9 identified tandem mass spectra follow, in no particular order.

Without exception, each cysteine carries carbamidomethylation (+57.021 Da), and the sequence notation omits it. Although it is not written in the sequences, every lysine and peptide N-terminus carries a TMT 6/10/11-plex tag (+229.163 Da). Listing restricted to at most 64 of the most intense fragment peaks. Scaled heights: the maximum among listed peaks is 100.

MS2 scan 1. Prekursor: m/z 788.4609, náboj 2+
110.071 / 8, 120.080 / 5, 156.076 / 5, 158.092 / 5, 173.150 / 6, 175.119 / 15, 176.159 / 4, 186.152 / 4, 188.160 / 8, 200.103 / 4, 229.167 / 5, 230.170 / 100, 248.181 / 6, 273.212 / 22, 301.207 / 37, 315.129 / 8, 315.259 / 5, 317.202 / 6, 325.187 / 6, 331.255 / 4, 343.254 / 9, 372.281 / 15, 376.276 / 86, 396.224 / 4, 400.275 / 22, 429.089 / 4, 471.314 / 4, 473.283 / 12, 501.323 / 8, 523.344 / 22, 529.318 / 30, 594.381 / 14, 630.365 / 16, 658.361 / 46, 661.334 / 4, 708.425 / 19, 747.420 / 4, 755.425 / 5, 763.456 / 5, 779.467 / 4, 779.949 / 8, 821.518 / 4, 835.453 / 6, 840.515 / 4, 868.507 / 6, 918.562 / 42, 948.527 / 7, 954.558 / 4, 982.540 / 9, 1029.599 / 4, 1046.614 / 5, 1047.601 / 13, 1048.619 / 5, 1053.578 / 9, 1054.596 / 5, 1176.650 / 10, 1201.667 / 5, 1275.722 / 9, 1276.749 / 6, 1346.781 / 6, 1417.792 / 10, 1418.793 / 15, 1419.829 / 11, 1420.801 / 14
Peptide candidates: {"AVEEPLNAFK": 0.99}
Elemental formula: C67[13C]8H120N14[15N]2O20
Error: -0.1 ppm
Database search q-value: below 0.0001
Assignments:
110.071 / 8 <?>, 120.080 / 5 <imm. F>, 156.076 / 5 <?>, 158.092 / 5 <?>, 173.150 / 6 <?>, 175.119 / 15 <?>, 176.159 / 4 <?>, 186.152 / 4 <?>, 188.160 / 8 <?>, 200.103 / 4 <?>, 229.167 / 5 <?>, 230.170 / 100 <whole tag>, 248.181 / 6 <?>, 273.212 / 22 <a1>, 301.207 / 37 <b1>, 315.129 / 8 <?>, 315.259 / 5 <?>, 317.202 / 6 <?>, 325.187 / 6 <int. PLN>, 331.255 / 4 <?>, 343.254 / 9 <?>, 372.281 / 15 <a2>, 376.276 / 86 <y1>, 396.224 / 4 <int. PLNA>, 400.275 / 22 <b2>, 429.089 / 4 <?>, 471.314 / 4 <?>, 473.283 / 12 <?>, 501.323 / 8 <a3>, 523.344 / 22 <y2>, 529.318 / 30 <b3>, 594.381 / 14 <y3>, 630.365 / 16 <a4>, 658.361 / 46 <b4>, 661.334 / 4 <?>, 708.425 / 19 <y4>, 747.420 / 4 <?>, 755.425 / 5 <?>, 763.456 / 5 <?>, 779.467 / 4 <?>, 779.949 / 8 <parent-NH3++>, 821.518 / 4 <?>, 835.453 / 6 <?>, 840.515 / 4 <?>, 868.507 / 6 <?>, 918.562 / 42 <y6>, 948.527 / 7 <?>, 954.558 / 4 <?>, 982.540 / 9 <b7>, 1029.599 / 4 <y7-H2O>, 1046.614 / 5 <?>, 1047.601 / 13 <y7>, 1048.619 / 5 <?>, 1053.578 / 9 <b8>, 1054.596 / 5 <?>, 1176.650 / 10 <y8>, 1201.667 / 5 <?>, 1275.722 / 9 <y9>, 1276.749 / 6 <?>, 1346.781 / 6 <?>, 1417.792 / 10 <?>, 1418.793 / 15 <?>, 1419.829 / 11 <?>, 1420.801 / 14 <?>

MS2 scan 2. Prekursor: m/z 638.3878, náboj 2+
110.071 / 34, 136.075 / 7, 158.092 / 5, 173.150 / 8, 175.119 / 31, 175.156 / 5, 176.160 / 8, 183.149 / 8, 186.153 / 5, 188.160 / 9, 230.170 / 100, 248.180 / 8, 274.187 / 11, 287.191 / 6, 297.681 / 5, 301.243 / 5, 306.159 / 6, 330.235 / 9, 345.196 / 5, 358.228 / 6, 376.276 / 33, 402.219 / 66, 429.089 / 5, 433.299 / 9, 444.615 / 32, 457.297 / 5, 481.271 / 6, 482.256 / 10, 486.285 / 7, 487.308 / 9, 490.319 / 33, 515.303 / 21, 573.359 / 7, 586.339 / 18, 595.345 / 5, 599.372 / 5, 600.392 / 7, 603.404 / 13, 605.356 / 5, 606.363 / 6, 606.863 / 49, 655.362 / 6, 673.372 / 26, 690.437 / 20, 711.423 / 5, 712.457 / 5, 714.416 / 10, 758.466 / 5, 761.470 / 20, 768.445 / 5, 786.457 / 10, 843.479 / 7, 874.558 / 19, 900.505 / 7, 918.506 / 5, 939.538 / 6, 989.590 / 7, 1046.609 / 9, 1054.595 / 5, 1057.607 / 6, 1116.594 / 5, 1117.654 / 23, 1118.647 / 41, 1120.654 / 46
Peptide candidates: {"GDIASLGGK": 0.99}
Elemental formula: C50[13C]8H100N12[15N]2O17
Error: +0.8 ppm
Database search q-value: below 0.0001
Source protein: Protein canopy homolog 3 (Cnpy3, G3V828)
Assignments:
110.071 / 34 <?>, 136.075 / 7 <?>, 158.092 / 5 <?>, 173.150 / 8 <?>, 175.119 / 31 <?>, 175.156 / 5 <?>, 176.160 / 8 <?>, 183.149 / 8 <?>, 186.153 / 5 <?>, 188.160 / 9 <?>, 230.170 / 100 <whole tag>, 248.180 / 8 <?>, 274.187 / 11 <?>, 287.191 / 6 <b1>, 297.681 / 5 <?>, 301.243 / 5 <?>, 306.159 / 6 <?>, 330.235 / 9 <?>, 345.196 / 5 <?>, 358.228 / 6 <?>, 376.276 / 33 <y1>, 402.219 / 66 <b2>, 429.089 / 5 <?>, 433.299 / 9 <y2>, 444.615 / 32 <?>, 457.297 / 5 <?>, 481.271 / 6 <?>, 482.256 / 10 <?>, 486.285 / 7 <y8-H2O++>, 487.308 / 9 <a3>, 490.319 / 33 <y3>, 515.303 / 21 <b3>, 573.359 / 7 <?>, 586.339 / 18 <b4>, 595.345 / 5 <?>, 599.372 / 5 <?>, 600.392 / 7 <?>, 603.404 / 13 <y4>, 605.356 / 5 <?>, 606.363 / 6 <?>, 606.863 / 49 <?>, 655.362 / 6 <b5-H2O>, 673.372 / 26 <b5>, 690.437 / 20 <y5>, 711.423 / 5 <?>, 712.457 / 5 <?>, 714.416 / 10 <?>, 758.466 / 5 <a6>, 761.470 / 20 <y6>, 768.445 / 5 <b6-H2O>, 786.457 / 10 <b6>, 843.479 / 7 <b7>, 874.558 / 19 <y7>, 900.505 / 7 <b8>, 918.506 / 5 <?>, 939.538 / 6 <?>, 989.590 / 7 <y8>, 1046.609 / 9 <?>, 1054.595 / 5 <?>, 1057.607 / 6 <?>, 1116.594 / 5 <?>, 1117.654 / 23 <?>, 1118.647 / 41 <?>, 1120.654 / 46 <?>

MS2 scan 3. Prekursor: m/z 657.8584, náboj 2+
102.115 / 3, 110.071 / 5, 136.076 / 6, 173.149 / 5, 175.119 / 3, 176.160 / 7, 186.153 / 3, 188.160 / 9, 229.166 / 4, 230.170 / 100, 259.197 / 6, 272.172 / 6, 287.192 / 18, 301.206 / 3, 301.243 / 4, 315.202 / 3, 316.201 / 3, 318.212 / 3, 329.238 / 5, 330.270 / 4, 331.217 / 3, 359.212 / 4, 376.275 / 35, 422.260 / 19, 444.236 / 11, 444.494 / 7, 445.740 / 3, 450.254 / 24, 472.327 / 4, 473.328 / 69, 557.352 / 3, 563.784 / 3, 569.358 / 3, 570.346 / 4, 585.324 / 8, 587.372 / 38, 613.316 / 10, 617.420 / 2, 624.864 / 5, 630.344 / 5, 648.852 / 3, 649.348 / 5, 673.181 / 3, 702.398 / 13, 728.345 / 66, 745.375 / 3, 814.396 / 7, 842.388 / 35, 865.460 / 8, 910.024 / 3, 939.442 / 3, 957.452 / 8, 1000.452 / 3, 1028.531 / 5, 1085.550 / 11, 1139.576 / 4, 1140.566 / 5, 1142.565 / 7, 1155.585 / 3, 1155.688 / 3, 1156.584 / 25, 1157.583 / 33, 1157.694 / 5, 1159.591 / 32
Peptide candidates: {"GYYDNPK": 0.99}
Elemental formula: C55[13C]8H93N11[15N]2O17
Error: +0.1 ppm
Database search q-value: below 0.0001
Source protein: Malectin (Mlec, Q5FVQ4)
Assignments:
102.115 / 3 <?>, 110.071 / 5 <?>, 136.076 / 6 <imm. Y>, 173.149 / 5 <?>, 175.119 / 3 <?>, 176.160 / 7 <?>, 186.153 / 3 <?>, 188.160 / 9 <?>, 229.166 / 4 <?>, 230.170 / 100 <whole tag>, 259.197 / 6 <a1>, 272.172 / 6 <?>, 287.192 / 18 <b1>, 301.206 / 3 <?>, 301.243 / 4 <?>, 315.202 / 3 <?>, 316.201 / 3 <?>, 318.212 / 3 <?>, 329.238 / 5 <?>, 330.270 / 4 <?>, 331.217 / 3 <?>, 359.212 / 4 <?>, 376.275 / 35 <y1>, 422.260 / 19 <a2>, 444.236 / 11 <?>, 444.494 / 7 <?>, 445.740 / 3 <?>, 450.254 / 24 <b2>, 472.327 / 4 <?>, 473.328 / 69 <y2>, 557.352 / 3 <?>, 563.784 / 3 <?>, 569.358 / 3 <y3-H2O>, 570.346 / 4 <y3-NH3>, 585.324 / 8 <a3>, 587.372 / 38 <y3>, 613.316 / 10 <b3>, 617.420 / 2 <?>, 624.864 / 5 <?>, 630.344 / 5 <?>, 648.852 / 3 <parent-H2O++>, 649.348 / 5 <parent-NH3++>, 673.181 / 3 <?>, 702.398 / 13 <y4>, 728.345 / 66 <b4>, 745.375 / 3 <?>, 814.396 / 7 <a5>, 842.388 / 35 <b5>, 865.460 / 8 <y5>, 910.024 / 3 <?>, 939.442 / 3 <b6>, 957.452 / 8 <?>, 1000.452 / 3 <?>, 1028.531 / 5 <y6>, 1085.550 / 11 <?>, 1139.576 / 4 <?>, 1140.566 / 5 <?>, 1142.565 / 7 <?>, 1155.585 / 3 <?>, 1155.688 / 3 <?>, 1156.584 / 25 <?>, 1157.583 / 33 <?>, 1157.694 / 5 <?>, 1159.591 / 32 <?>

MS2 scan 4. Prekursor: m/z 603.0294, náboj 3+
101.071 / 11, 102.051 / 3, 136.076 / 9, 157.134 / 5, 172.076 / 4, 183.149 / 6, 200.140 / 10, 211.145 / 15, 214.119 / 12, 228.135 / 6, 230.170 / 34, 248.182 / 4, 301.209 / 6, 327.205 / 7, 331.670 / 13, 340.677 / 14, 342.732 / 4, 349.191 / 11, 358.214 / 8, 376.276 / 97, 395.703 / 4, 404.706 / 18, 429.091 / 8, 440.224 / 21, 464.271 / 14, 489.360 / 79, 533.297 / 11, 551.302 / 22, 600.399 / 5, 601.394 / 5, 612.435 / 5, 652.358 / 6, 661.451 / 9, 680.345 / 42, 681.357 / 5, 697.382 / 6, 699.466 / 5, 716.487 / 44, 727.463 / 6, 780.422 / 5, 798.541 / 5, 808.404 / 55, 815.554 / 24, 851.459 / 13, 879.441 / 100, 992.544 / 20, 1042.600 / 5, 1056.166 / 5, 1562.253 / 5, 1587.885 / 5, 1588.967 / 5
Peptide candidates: {"AYSEQAIVNLLK": 0.99}
Elemental formula: C77[13C]8H141N17[15N]2O23
Error: +0.4 ppm
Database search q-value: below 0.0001
Assignments:
101.071 / 11 <imm. Q>, 102.051 / 3 <?>, 136.076 / 9 <imm. Y>, 157.134 / 5 <?>, 172.076 / 4 <?>, 183.149 / 6 <?>, 200.140 / 10 <int. NL-CO>, 211.145 / 15 <?>, 214.119 / 12 <int. VN>, 228.135 / 6 <int. NL>, 230.170 / 34 <whole tag>, 248.182 / 4 <?>, 301.209 / 6 <b1>, 327.205 / 7 <int. IVN>, 331.670 / 13 <?>, 340.677 / 14 <?>, 342.732 / 4 <?>, 349.191 / 11 <?>, 358.214 / 8 <?>, 376.276 / 97 <y1>, 395.703 / 4 <?>, 404.706 / 18 <?>, 429.091 / 8 <?>, 440.224 / 21 <?>, 464.271 / 14 <b2>, 489.360 / 79 <y2>, 533.297 / 11 <b3-H2O>, 551.302 / 22 <b3>, 600.399 / 5 <?>, 601.394 / 5 <?>, 612.435 / 5 <?>, 652.358 / 6 <?>, 661.451 / 9 <?>, 680.345 / 42 <b4>, 681.357 / 5 <?>, 697.382 / 6 <?>, 699.466 / 5 <y4-NH3>, 716.487 / 44 <y4>, 727.463 / 6 <?>, 780.422 / 5 <?>, 798.541 / 5 <?>, 808.404 / 55 <b5>, 815.554 / 24 <y5>, 851.459 / 13 <?>, 879.441 / 100 <b6>, 992.544 / 20 <?>, 1042.600 / 5 <?>, 1056.166 / 5 <?>, 1562.253 / 5 <?>, 1587.885 / 5 <?>, 1588.967 / 5 <?>

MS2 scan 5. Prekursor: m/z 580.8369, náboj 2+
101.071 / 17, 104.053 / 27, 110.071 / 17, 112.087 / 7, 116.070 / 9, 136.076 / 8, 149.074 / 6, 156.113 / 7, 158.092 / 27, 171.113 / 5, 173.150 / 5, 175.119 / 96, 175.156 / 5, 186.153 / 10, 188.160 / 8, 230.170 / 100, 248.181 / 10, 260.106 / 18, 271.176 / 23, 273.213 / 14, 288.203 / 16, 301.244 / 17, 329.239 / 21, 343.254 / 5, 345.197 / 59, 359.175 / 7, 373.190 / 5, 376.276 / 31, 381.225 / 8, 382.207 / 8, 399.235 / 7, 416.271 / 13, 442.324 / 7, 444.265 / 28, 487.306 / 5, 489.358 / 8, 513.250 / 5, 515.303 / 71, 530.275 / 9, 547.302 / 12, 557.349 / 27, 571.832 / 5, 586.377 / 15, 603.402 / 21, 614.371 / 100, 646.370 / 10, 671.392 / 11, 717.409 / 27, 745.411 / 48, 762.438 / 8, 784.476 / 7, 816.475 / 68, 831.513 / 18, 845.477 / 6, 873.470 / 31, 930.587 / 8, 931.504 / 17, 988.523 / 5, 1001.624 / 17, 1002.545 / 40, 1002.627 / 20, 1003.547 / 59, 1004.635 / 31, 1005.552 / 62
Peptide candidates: {"DVAVMQLR": 0.99}
Elemental formula: C47[13C]4H90N13[15N]O14S
Error: +0.5 ppm
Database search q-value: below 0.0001
Assignments:
101.071 / 17 <imm. Q>, 104.053 / 27 <imm. M>, 110.071 / 17 <?>, 112.087 / 7 <imm. R-NH3>, 116.070 / 9 <?>, 136.076 / 8 <?>, 149.074 / 6 <?>, 156.113 / 7 <?>, 158.092 / 27 <y1-NH3>, 171.113 / 5 <int. VA>, 173.150 / 5 <?>, 175.119 / 96 <y1>, 175.156 / 5 <?>, 186.153 / 10 <?>, 188.160 / 8 <?>, 230.170 / 100 <whole tag>, 248.181 / 10 <?>, 260.106 / 18 <int. MQ>, 271.176 / 23 <y2-NH3>, 273.213 / 14 <?>, 288.203 / 16 <y2>, 301.244 / 17 <?>, 329.239 / 21 <?>, 343.254 / 5 <?>, 345.197 / 59 <b1>, 359.175 / 7 <int. VMQ>, 373.190 / 5 <int. MQL>, 376.276 / 31 <?>, 381.225 / 8 <?>, 382.207 / 8 <?>, 399.235 / 7 <y3-NH3>, 416.271 / 13 <a2>, 442.324 / 7 <?>, 444.265 / 28 <b2>, 487.306 / 5 <a3>, 489.358 / 8 <?>, 513.250 / 5 <?>, 515.303 / 71 <b3>, 530.275 / 9 <y4-NH3>, 547.302 / 12 <y4>, 557.349 / 27 <?>, 571.832 / 5 <parent-H2O++>, 586.377 / 15 <a4>, 603.402 / 21 <?>, 614.371 / 100 <b4>, 646.370 / 10 <y5>, 671.392 / 11 <?>, 717.409 / 27 <y6>, 745.411 / 48 <b5>, 762.438 / 8 <?>, 784.476 / 7 <?>, 816.475 / 68 <y7>, 831.513 / 18 <?>, 845.477 / 6 <a6>, 873.470 / 31 <b6>, 930.587 / 8 <?>, 931.504 / 17 <?>, 988.523 / 5 <?>, 1001.624 / 17 <?>, 1002.545 / 40 <?>, 1002.627 / 20 <?>, 1003.547 / 59 <?>, 1004.635 / 31 <?>, 1005.552 / 62 <?>

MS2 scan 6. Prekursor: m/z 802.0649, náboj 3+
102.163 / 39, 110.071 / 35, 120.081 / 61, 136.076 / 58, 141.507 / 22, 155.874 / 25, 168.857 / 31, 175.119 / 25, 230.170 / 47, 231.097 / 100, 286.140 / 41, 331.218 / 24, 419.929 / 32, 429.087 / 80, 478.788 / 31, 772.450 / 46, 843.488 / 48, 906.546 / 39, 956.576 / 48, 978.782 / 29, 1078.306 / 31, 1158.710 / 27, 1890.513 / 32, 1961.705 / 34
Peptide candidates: {"TVGLGDAISAEGLFYSEAYPD": 0.90}
Elemental formula: C106[13C]4H163N22[15N]O37
Error: +1.8 ppm
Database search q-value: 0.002
Source protein: ADP-dependent glucokinase (Adpgk, G3V784)
Assignments:
102.163 / 39 <?>, 110.071 / 35 <?>, 120.081 / 61 <imm. F>, 136.076 / 58 <imm. Y>, 141.507 / 22 <?>, 155.874 / 25 <?>, 168.857 / 31 <?>, 175.119 / 25 <?>, 230.170 / 47 <?>, 231.097 / 100 <y2>, 286.140 / 41 <?>, 331.218 / 24 <b1>, 419.929 / 32 <?>, 429.087 / 80 <?>, 478.788 / 31 <?>, 772.450 / 46 <b6>, 843.488 / 48 <b7>, 906.546 / 39 <?>, 956.576 / 48 <b8>, 978.782 / 29 <?>, 1078.306 / 31 <?>, 1158.710 / 27 <?>, 1890.513 / 32 <?>, 1961.705 / 34 <?>

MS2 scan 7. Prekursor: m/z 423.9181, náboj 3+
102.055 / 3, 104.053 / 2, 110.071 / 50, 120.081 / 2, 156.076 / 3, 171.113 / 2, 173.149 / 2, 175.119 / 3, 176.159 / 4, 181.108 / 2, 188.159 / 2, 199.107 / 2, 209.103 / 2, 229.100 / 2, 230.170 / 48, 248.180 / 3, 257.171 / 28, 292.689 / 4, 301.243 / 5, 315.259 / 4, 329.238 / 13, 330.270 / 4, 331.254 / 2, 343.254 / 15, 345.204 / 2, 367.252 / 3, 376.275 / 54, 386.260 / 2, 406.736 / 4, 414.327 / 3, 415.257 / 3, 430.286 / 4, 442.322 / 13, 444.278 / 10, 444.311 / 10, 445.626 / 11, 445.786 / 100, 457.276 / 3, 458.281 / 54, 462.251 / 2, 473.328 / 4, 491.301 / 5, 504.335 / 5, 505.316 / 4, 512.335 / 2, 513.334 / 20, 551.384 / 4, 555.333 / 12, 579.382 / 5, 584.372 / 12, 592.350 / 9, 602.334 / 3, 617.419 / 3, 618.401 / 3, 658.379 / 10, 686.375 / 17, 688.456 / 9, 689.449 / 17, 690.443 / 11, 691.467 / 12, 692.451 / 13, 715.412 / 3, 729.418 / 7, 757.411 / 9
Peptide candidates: {"VEPMAHK": 0.99}
Elemental formula: C51[13C]8H98N12[15N]2O14S
Error: +0.6 ppm
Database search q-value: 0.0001
Source protein: Erythrocyte membrane protein band 4.1-like 2 (Epb41l2, A0A0G2K162)
Assignments:
102.055 / 3 <imm. E>, 104.053 / 2 <imm. M>, 110.071 / 50 <imm. H>, 120.081 / 2 <?>, 156.076 / 3 <?>, 171.113 / 2 <?>, 173.149 / 2 <?>, 175.119 / 3 <?>, 176.159 / 4 <?>, 181.108 / 2 <int. AH-CO>, 188.159 / 2 <?>, 199.107 / 2 <?>, 209.103 / 2 <int. AH>, 229.100 / 2 <int. PM>, 230.170 / 48 <whole tag>, 248.180 / 3 <?>, 257.171 / 28 <y2++>, 292.689 / 4 <y3++>, 301.243 / 5 <a1>, 315.259 / 4 <?>, 329.238 / 13 <b1>, 330.270 / 4 <?>, 331.254 / 2 <?>, 343.254 / 15 <?>, 345.204 / 2 <?>, 367.252 / 3 <?>, 376.275 / 54 <y1>, 386.260 / 2 <?>, 406.736 / 4 <y5++>, 414.327 / 3 <?>, 415.257 / 3 <?>, 430.286 / 4 <a2>, 442.322 / 13 <?>, 444.278 / 10 <?>, 444.311 / 10 <?>, 445.626 / 11 <?>, 445.786 / 100 <?>, 457.276 / 3 <?>, 458.281 / 54 <b2>, 462.251 / 2 <y6-H2O++>, 473.328 / 4 <?>, 491.301 / 5 <?>, 504.335 / 5 <?>, 505.316 / 4 <?>, 512.335 / 2 <?>, 513.334 / 20 <y2>, 551.384 / 4 <?>, 555.333 / 12 <b3>, 579.382 / 5 <?>, 584.372 / 12 <y3>, 592.350 / 9 <?>, 602.334 / 3 <?>, 617.419 / 3 <?>, 618.401 / 3 <?>, 658.379 / 10 <a4>, 686.375 / 17 <b4>, 688.456 / 9 <?>, 689.449 / 17 <?>, 690.443 / 11 <?>, 691.467 / 12 <?>, 692.451 / 13 <?>, 715.412 / 3 <y4>, 729.418 / 7 <a5>, 757.411 / 9 <b5>

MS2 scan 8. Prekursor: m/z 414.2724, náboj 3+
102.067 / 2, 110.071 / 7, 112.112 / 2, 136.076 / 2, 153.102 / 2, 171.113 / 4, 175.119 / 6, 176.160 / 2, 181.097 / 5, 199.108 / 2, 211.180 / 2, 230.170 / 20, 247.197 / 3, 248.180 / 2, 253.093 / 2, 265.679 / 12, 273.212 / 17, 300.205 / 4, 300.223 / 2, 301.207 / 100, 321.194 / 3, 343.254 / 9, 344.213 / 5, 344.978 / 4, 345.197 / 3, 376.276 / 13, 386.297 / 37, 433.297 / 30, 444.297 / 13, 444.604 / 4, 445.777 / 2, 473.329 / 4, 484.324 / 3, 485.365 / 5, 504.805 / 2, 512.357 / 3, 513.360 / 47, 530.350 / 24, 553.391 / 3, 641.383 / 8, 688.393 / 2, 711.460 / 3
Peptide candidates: {"ALVPTPGK": 0.95}
Elemental formula: C52[13C]8H103N11[15N]2O14
Error: -0.2 ppm
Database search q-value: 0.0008
Source protein: Nucleolin (Ncl, P13383)
Assignments:
102.067 / 2 <?>, 110.071 / 7 <?>, 112.112 / 2 <?>, 136.076 / 2 <?>, 153.102 / 2 <?>, 171.113 / 4 <int. PT-CO>, 175.119 / 6 <?>, 176.160 / 2 <?>, 181.097 / 5 <int. PT-H2O>, 199.108 / 2 <int. PT>, 211.180 / 2 <?>, 230.170 / 20 <whole tag>, 247.197 / 3 <?>, 248.180 / 2 <?>, 253.093 / 2 <?>, 265.679 / 12 <y3++>, 273.212 / 17 <a1>, 300.205 / 4 <?>, 300.223 / 2 <?>, 301.207 / 100 <b1>, 321.194 / 3 <?>, 343.254 / 9 <?>, 344.213 / 5 <?>, 344.978 / 4 <?>, 345.197 / 3 <?>, 376.276 / 13 <y1>, 386.297 / 37 <a2>, 433.297 / 30 <y2>, 444.297 / 13 <?>, 444.604 / 4 <?>, 445.777 / 2 <?>, 473.329 / 4 <?>, 484.324 / 3 <?>, 485.365 / 5 <a3>, 504.805 / 2 <?>, 512.357 / 3 <?>, 513.360 / 47 <b3>, 530.350 / 24 <y3>, 553.391 / 3 <?>, 641.383 / 8 <?>, 688.393 / 2 <?>, 711.460 / 3 <b5>

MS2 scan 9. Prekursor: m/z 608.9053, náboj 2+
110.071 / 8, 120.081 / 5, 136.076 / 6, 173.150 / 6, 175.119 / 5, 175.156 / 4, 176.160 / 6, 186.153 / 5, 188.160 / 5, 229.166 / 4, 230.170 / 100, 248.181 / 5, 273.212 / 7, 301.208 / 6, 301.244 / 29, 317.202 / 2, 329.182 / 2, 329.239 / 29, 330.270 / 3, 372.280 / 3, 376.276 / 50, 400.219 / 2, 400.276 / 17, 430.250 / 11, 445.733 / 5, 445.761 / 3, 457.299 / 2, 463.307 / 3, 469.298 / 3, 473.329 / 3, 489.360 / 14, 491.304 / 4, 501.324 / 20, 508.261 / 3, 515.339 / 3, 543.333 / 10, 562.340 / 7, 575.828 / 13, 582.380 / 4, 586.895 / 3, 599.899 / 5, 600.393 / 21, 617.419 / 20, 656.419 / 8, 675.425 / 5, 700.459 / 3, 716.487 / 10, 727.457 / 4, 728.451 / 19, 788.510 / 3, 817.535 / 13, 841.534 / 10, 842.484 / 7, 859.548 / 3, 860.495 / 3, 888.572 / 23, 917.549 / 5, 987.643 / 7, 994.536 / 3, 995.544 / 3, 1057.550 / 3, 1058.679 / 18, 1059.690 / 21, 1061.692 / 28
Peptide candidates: {"VATVQIK": 0.99}
Elemental formula: C50[13C]8H103N11[15N]2O14
Error: +0.3 ppm
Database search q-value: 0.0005
Source protein: Microtubule-associated protein 4 (Map4, Q5M7W5)
Assignments:
110.071 / 8 <?>, 120.081 / 5 <?>, 136.076 / 6 <?>, 173.150 / 6 <?>, 175.119 / 5 <?>, 175.156 / 4 <?>, 176.160 / 6 <?>, 186.153 / 5 <?>, 188.160 / 5 <?>, 229.166 / 4 <?>, 230.170 / 100 <whole tag>, 248.181 / 5 <?>, 273.212 / 7 <?>, 301.208 / 6 <?>, 301.244 / 29 <a1>, 317.202 / 2 <?>, 329.182 / 2 <int. TVQ>, 329.239 / 29 <b1>, 330.270 / 3 <?>, 372.280 / 3 <a2>, 376.276 / 50 <y1>, 400.219 / 2 <int. ATVQ>, 400.276 / 17 <b2>, 430.250 / 11 <?>, 445.733 / 5 <?>, 445.761 / 3 <?>, 457.299 / 2 <?>, 463.307 / 3 <?>, 469.298 / 3 <?>, 473.329 / 3 <a3>, 489.360 / 14 <y2>, 491.304 / 4 <?>, 501.324 / 20 <b3>, 508.261 / 3 <?>, 515.339 / 3 <?>, 543.333 / 10 <?>, 562.340 / 7 <?>, 575.828 / 13 <?>, 582.380 / 4 <b4-H2O>, 586.895 / 3 <?>, 599.899 / 5 <parent-H2O++>, 600.393 / 21 <b4>, 617.419 / 20 <y3>, 656.419 / 8 <?>, 675.425 / 5 <?>, 700.459 / 3 <a5>, 716.487 / 10 <y4>, 727.457 / 4 <?>, 728.451 / 19 <b5>, 788.510 / 3 <?>, 817.535 / 13 <y5>, 841.534 / 10 <b6>, 842.484 / 7 <?>, 859.548 / 3 <?>, 860.495 / 3 <?>, 888.572 / 23 <y6>, 917.549 / 5 <?>, 987.643 / 7 <?>, 994.536 / 3 <?>, 995.544 / 3 <?>, 1057.550 / 3 <?>, 1058.679 / 18 <?>, 1059.690 / 21 <?>, 1061.692 / 28 <?>

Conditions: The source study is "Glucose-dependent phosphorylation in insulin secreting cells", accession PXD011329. Source species: Rattus norvegicus. Digestion of the proteins employed trypsin. The peptides were measured on LTQ Orbitrap Elite.